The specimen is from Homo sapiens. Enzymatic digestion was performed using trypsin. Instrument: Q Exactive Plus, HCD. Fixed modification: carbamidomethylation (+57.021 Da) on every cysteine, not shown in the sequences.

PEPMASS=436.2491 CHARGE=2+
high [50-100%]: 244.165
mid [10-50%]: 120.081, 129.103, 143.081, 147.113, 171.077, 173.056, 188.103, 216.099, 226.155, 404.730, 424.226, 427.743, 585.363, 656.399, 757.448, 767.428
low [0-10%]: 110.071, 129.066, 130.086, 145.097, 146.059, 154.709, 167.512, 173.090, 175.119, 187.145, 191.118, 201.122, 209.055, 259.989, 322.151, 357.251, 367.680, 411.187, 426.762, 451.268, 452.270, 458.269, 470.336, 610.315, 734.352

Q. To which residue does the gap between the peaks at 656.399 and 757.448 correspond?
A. The spacing comes out at 101.049. That corresponds to threonine (T), residue mass 101.048.

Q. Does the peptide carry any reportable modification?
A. None.

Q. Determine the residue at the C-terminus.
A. Lysine, written K.

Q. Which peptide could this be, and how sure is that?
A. {"NTADLLPK": "secure"}

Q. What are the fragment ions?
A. y1-H2O at 129.10; y1-NH3 at 130.09; y1 at 147.11; a2 at 188.10; b2 at 216.10; y2-H2O at 226.16; y2 at 244.17; y3 at 357.25; y4 at 470.34; y5 at 585.36; y6 at 656.40; y7 at 757.45

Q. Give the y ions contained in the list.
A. y1, y2, y3, y4, y5, y6 and y7.

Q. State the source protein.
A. ATP-dependent RNA helicase DDX55 (DDX55, Q8NHQ9), residues 399 to 406.

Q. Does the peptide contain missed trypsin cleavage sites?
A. Missed cleavages: none.

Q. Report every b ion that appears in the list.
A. b2.